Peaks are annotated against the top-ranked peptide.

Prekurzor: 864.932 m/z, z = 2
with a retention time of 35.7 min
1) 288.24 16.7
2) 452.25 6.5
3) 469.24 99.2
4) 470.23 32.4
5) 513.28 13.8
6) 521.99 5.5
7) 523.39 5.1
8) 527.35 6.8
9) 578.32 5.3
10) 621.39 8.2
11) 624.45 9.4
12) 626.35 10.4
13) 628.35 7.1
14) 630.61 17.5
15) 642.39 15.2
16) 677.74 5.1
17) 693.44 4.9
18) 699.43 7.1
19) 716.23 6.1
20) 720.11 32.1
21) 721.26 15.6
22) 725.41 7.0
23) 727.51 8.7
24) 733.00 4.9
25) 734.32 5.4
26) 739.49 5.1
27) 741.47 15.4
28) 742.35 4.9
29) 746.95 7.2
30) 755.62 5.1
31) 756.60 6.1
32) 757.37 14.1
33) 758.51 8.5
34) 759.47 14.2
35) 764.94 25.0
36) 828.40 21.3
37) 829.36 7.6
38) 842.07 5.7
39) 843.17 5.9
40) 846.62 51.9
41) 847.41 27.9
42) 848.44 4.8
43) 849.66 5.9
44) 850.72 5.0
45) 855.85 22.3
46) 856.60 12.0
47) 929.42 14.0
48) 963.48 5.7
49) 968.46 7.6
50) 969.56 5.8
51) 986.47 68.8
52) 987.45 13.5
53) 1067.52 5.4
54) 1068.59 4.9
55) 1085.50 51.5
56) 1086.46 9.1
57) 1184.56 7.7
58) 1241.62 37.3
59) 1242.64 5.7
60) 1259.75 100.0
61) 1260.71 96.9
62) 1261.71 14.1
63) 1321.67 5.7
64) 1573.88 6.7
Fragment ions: 513.28 y4 | 628.35 y5 | 757.37 y6 | 828.40 y7 | 929.42 y8 | 986.47 y9 | 1085.50 y10 | 1184.56 y11 | 1241.62 y12 | 621.39 y12 2+ | 764.94 y15 2+ | 288.24 b3 | 1573.88 b16 | 968.46 y9-H2O | 1067.52 y10-H2O | 527.35 b6-H2O | 626.35 b7-H2O | 725.41 b8-H2O | 855.85 precursor-H2O 2+ | 758.51 y6 M+1 | 829.36 y7 M+1 | 969.56 y9-H2O M+1 | 987.45 y9 M+1 | 1086.46 y10 M+1 | 1242.64 y12 M+1
Proposed sequence: SISSIGVVGTAEDNRSH
Match confidence: near certain
Not ruled out: n/a
Modified residues: none; Calculated mass: 1727.8438 Da; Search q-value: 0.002; Neutral mass: 1727.849 Da; Termini: one end was not made by the enzyme

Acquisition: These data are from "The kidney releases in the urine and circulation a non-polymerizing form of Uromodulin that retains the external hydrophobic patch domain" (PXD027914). Sampled organism(s): Homo sapiens. Sample conditions: method: Orbitrap Fusion Lumos, chymotrypsin digest, CID. Digest: chymotrypsin. Fragmentation method: CID. Fragment tolerance: 0.5 m/z.